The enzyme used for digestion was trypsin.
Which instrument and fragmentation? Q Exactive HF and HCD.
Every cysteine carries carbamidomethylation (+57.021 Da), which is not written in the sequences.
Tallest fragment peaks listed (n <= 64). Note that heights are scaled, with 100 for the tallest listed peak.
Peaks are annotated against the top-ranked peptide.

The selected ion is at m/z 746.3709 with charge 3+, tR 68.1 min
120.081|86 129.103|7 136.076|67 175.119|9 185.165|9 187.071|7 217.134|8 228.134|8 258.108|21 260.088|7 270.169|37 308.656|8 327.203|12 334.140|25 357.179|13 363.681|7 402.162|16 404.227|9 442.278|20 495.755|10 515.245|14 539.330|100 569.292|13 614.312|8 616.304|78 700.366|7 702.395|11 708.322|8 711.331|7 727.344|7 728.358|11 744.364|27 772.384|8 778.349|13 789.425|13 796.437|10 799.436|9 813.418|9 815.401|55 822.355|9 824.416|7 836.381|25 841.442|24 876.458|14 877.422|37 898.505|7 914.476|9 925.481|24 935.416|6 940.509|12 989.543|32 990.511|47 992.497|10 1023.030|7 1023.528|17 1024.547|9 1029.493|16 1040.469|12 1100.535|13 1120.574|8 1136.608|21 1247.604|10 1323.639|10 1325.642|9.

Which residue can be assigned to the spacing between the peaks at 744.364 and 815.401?
For a gap of 71.037, the match is alanine (A), with residue mass 71.037.

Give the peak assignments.
y1 = 175.119, y3 = 404.227, y5 = 616.304, y5^2 = 308.656, y6 = 744.364, y7 = 815.401, y8 = 914.476, y9 = 1029.493, y9^2 = 515.245, y10 = 1100.535, y11 = 1247.604, b7 = 778.349, b8 = 877.422, b9 = 990.511, b12 = 1323.639, y6-NH3 = 727.344, y6-H2O^2 = 363.681, b8-CH4SO = 813.418, FAD internal = 334.140, imm F = 120.081

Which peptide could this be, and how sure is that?
M(+15.99)LVGM(+15.99)VDVIFADVAQPDQTR (prob. 99%)
Another precursor seems to contribute: DAAVFPIQVEFTR [z=2] - b2 = 187.071, b3 = 258.108, b4 = 357.179, y8 = 989.543, y9 = 1136.608